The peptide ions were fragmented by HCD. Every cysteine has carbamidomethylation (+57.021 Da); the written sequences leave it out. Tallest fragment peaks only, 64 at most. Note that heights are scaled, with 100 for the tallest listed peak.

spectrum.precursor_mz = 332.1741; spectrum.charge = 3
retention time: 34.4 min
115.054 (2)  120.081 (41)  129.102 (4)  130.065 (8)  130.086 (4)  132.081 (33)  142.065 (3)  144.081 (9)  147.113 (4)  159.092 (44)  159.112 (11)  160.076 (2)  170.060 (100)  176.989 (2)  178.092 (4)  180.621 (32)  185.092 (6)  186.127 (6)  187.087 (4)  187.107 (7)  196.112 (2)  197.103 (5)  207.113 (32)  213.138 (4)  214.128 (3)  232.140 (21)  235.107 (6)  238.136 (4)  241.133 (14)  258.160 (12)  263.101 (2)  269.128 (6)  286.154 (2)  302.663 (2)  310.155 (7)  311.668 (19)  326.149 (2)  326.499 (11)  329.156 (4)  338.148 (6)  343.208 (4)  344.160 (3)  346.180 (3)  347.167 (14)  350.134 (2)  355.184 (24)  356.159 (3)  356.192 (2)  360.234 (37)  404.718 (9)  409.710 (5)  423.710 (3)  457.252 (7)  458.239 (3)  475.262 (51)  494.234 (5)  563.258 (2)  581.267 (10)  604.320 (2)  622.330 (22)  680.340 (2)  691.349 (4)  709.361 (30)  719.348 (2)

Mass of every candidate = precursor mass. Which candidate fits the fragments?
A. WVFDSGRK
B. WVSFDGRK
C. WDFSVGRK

B, sequence WVSFDGRK.

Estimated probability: 0.99
Explained peaks: y4 (475.262), immonium W (159.092), immonium F (120.081), y3 (360.234), SF-CO internal (207.113), y3^2 (180.621), y6 (709.361), y6^2 (355.184), y5 (622.330), y5^2 (311.668), a2 (258.160), VS-CO internal (159.112), precursor-NH3^3 (326.499), y7^2 (404.718), VS internal (187.107), y4-H2O (457.252), SF internal (235.107), y6-H2O (691.349), y4^2 (238.136), y3-NH3 (343.208), y1-H2O (129.102), y1-NH3 (130.086), DGR internal (329.156), y1 (147.113), y4-NH3 (458.239), GR internal (214.128), y6-H2O^2 (346.180), FD internal (263.101), y5-H2O (604.320), SFD internal (350.134), y5-H2O^2 (302.663), b2 (286.154)